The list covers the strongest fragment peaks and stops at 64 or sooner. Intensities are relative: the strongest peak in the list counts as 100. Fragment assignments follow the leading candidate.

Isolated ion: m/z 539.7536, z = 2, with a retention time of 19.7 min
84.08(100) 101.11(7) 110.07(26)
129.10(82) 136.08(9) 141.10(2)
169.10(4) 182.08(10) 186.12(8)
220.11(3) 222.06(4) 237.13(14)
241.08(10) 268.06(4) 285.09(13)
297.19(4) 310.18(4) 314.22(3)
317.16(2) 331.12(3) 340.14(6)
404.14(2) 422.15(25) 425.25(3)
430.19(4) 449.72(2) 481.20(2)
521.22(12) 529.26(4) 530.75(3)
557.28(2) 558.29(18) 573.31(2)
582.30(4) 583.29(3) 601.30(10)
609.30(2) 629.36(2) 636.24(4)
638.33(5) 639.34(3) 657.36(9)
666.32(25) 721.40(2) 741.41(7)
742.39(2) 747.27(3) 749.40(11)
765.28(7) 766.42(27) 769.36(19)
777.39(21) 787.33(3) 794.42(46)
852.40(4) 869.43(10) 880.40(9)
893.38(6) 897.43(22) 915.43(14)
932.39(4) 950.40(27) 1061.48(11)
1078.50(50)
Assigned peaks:
- 84.08: immonium K-NH3
- 101.11: a1
- 110.07: immonium H
- 136.08: immonium Y
- 169.10: b2-NH3
- 182.08: y1
- 186.12: b2
- 285.09: y2
- 297.19: b3-NH3
- 314.22: b3
- 340.14: internal VHC
- 404.14: y3-H2O
- 422.15: y3
- 425.25: b4-H2O
- 430.19: internal GKED
- 481.20: internal EDVH
- 521.22: y4
- 530.75: precursor-H2O²⁺
- 558.29: b5
- 629.36: a6
- 636.24: y5
- 657.36: b6
- 747.27: y6-H2O
- 765.28: y6
- 766.42: a7
- 777.39: b7-NH3
- 794.42: b7
- 869.43: a8
- 880.40: b8-NH3
- 893.38: y7
- 897.43: b8
- 932.39: y8-H2O
- 950.40: y8
- 1078.50: precursor
ID: KGKEDVHCY (0.99)
Modifications: none
Chemical formula: C46H71N13O15S
Mass error: +1.2 ppm
Intensity explained: 66%
Backbone bonds with an ion: 8 of 8
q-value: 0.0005
Taxon: Homo sapiens
Stretches of unproven order: none

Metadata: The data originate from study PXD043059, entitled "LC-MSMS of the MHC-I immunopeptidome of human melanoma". Source organism: Homo sapiens. Sample details: extract: MHC class I immunoprecipitated peptides. The experiment did not involve protease digestion of the sample. The data come from orbitrap.